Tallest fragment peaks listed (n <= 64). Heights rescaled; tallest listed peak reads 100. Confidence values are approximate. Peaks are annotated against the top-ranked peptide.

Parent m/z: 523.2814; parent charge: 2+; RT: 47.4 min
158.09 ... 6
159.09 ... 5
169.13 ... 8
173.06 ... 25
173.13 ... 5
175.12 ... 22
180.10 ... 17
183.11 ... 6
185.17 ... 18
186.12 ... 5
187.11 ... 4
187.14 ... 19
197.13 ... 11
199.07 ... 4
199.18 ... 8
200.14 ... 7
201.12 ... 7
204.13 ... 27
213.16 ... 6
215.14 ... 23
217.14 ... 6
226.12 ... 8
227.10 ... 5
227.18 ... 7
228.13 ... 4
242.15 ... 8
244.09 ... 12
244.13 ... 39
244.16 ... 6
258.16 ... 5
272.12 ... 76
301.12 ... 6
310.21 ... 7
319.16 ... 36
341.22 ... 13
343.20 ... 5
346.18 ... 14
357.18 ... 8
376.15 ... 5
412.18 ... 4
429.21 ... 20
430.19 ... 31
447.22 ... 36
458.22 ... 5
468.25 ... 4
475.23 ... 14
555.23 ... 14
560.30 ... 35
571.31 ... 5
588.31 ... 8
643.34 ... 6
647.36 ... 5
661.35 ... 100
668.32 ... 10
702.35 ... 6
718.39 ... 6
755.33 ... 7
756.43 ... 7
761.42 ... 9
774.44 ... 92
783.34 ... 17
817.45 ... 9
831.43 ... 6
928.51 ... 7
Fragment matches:
  661.35 y6
  774.44 y7
  272.12 b3
  244.13 a3
  447.22 y4
  319.16 y3
  560.30 y5
  430.19 y4-NH3
  204.13 y2
  173.06 b2
  215.14 internal IT
  429.21 y4-H2O
  187.14 internal IT-CO
  185.17 internal VI-CO
  244.09 internal QD
  197.13 internal IT-H2O
  357.18 internal IQD
  242.15 internal IQ
  756.43 y7-H2O
  213.16 internal VI
  301.12 internal QDG
  643.34 y6-H2O
  186.12 y2-H2O
  458.22 internal TIQD
  343.20 internal TIQ
  468.25 b5-H2O
  187.11 y2-NH3
Leading candidate: DGVITIQDGK
Assignment confidence: 99%
PTMs: none; Formula: C44H76N12O17; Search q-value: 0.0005

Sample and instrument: Enzyme: trypsin. Instrument: Q Exactive.